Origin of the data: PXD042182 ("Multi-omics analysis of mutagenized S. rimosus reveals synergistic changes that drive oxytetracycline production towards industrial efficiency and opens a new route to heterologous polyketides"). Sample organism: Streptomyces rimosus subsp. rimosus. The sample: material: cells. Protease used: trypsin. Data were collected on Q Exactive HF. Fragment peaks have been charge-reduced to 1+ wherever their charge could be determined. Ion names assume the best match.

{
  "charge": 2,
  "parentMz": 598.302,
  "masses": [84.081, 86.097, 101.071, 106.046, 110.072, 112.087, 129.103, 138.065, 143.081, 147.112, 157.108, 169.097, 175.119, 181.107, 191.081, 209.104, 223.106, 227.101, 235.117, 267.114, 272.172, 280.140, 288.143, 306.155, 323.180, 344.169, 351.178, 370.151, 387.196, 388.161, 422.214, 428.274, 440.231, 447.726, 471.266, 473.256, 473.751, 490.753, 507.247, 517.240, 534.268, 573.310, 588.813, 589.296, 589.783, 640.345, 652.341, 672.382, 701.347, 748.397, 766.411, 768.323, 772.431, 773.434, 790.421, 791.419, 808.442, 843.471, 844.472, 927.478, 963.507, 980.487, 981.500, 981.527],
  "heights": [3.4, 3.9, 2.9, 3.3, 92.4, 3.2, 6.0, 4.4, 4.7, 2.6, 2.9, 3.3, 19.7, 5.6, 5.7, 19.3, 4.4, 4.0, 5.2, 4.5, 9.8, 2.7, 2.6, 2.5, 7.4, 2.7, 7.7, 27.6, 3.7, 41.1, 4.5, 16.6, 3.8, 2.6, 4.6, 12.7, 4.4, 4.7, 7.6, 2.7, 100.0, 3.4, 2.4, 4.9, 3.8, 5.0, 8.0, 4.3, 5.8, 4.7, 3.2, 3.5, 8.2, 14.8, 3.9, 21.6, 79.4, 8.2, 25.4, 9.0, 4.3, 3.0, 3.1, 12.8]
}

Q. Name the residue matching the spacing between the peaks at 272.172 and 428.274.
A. Gap 156.102: arginine (R), residue mass 156.101.

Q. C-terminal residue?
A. Arginine [R].

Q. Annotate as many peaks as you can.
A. H immonium = 110.072, R-NH3 immonium = 112.087, y1-H2O = 157.108, internal PA = 169.097, y1 = 175.119, a2 = 223.106, internal HP = 235.117, y2 = 272.172, internal HPA = 306.155, b3-H2O = 370.151, b3 = 388.161, y3 = 428.274, y8++ = 473.256, prec-H2O++ = 589.296, prec-NH3++ = 589.783, y5 = 640.345, b7 = 768.323, y7-H2O = 790.421, y7-NH3 = 791.419, y7 = 808.442, y8-H2O = 927.478

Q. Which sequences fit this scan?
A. SYHPAPDRPR (prob. 99%)

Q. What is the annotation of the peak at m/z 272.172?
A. m/z 272.172 = y2; the last 2 residues (PR), charge 1+.

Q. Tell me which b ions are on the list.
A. b3 and b7.

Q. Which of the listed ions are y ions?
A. y1, y2, y3, y5, y7 and y8.

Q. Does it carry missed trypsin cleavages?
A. There are none.